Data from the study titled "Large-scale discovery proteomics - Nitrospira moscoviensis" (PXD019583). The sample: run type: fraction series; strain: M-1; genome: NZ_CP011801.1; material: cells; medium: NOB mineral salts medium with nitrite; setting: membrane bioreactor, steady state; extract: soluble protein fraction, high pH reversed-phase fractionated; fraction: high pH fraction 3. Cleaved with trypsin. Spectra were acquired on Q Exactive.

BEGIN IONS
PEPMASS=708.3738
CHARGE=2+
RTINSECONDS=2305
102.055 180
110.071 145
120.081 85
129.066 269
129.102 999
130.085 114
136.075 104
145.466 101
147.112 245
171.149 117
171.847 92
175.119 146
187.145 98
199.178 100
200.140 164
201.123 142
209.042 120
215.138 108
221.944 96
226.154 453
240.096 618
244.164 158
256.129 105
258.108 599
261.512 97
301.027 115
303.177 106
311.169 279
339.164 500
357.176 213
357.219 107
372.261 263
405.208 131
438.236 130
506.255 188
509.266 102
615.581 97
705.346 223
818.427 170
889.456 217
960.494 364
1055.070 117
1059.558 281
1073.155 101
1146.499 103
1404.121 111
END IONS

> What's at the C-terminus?
K, lysine.

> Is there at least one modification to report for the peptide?
Modifications to report: none.

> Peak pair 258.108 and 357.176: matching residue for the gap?
The gap amounts to 99.068; the matching residue is valine (V) at residue mass 99.068.

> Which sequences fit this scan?
* EQVVAALAQTSGNK | near certain

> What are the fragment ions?
102.055 -> a1, 129.102 -> y1-H2O, 130.085 -> y1-NH3, 147.112 -> y1, 240.096 -> b2-H2O, 258.108 -> b2, 339.164 -> b3-H2O, 357.176 -> b3, 405.208 -> y4, 438.236 -> b4-H2O, 506.255 -> y5, 509.266 -> b5-H2O, 705.346 -> y7, 818.427 -> y8

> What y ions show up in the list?
y1, y4, y5, y7 and y8.

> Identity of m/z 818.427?
Assignment for m/z 818.427: y8, i.e. the last 8 residues (LAQTSGNK), charge 1+.